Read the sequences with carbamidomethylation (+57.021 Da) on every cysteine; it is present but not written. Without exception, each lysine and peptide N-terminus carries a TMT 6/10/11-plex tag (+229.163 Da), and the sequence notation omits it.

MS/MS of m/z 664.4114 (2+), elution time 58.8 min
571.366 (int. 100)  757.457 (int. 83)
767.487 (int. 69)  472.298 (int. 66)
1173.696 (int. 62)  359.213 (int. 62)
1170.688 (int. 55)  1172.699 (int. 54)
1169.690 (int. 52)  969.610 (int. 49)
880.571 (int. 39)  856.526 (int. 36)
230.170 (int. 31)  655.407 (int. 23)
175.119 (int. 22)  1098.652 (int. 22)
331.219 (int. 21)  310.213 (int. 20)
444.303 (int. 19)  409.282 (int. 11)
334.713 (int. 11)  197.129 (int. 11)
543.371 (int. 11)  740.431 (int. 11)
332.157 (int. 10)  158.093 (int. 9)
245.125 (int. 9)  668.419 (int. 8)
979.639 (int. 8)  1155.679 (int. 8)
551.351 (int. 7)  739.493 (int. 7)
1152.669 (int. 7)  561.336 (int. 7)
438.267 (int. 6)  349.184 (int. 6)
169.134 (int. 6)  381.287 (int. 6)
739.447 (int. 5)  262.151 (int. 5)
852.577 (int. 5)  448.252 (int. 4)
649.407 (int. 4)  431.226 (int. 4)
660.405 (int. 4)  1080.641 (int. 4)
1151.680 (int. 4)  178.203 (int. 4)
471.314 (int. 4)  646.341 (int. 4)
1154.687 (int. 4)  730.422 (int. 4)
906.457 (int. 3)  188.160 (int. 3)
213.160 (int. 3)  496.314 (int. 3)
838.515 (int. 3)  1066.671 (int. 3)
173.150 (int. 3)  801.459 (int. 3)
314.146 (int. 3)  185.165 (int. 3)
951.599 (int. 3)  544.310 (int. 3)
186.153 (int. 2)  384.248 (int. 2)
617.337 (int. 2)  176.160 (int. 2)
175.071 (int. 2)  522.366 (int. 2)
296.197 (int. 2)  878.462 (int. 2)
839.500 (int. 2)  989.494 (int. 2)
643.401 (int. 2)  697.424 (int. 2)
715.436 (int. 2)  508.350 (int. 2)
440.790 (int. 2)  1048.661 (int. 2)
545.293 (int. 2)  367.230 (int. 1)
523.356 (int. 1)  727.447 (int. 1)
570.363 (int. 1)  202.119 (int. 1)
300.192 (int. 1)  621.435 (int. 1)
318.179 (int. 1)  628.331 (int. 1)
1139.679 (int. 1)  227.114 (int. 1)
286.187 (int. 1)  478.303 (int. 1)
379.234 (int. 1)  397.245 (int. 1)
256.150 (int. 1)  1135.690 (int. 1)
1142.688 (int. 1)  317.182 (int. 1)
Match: EIVPVLVSSR [very high, 99%]
Elemental formula: C57[13C]4H107N14[15N]O17
Precursor error: +0.6 ppm
Intensity explained: 68%
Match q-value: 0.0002
Residues the ladder does not order: none
Peaks accounted for: b3 at 571.366, y7 at 757.457, b5 at 767.487, b2 at 472.298, b1 at 359.213, y9 at 969.610, b6 at 880.571, y8 at 856.526, intact tag at 230.170, precursor-H2O²⁺ at 655.407, y1 at 175.119, a1 at 331.219, internal IVP at 310.213, a2 at 444.303, internal IVPV at 409.282, internal VP at 197.129, a3 at 543.371, y7-NH3 at 740.431, y3-NH3 at 332.157, y1-NH3 at 158.093, y2-NH3 at 245.125, b4 at 668.419, b7 at 979.639, a5 at 739.493, y5 at 561.336, y3 at 349.184, internal VP-CO at 169.134, y7-H2O at 739.447, y2 at 262.151, a6 at 852.577, y4 at 448.252, y4-NH3 at 431.226, y6 at 660.405, internal IV at 213.160, internal PVLVS at 496.314, y8-H2O at 838.515, b8 at 1066.671, internal IV-CO at 185.165, y9-H2O at 951.599, y5-NH3 at 544.310, internal SS at 175.071, internal VPV at 296.197, y8-NH3 at 839.500, b8-H2O at 1048.661, internal LVS at 300.192, y7²⁺ at 379.234, b9-H2O at 1135.690

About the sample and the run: The sample was prepared from Mus musculus. Sample details: run type: fraction series; material: liver; genotype: Hlcs floxed; time: 24 h fasted; tmt mix: eGFP-injected control and iCre-injected Hlcs liver knockout; fraction: 7. Digestion of the proteins employed trypsin. The instrument was Orbitrap Fusion Lumos, and the fragmentation method was HCD.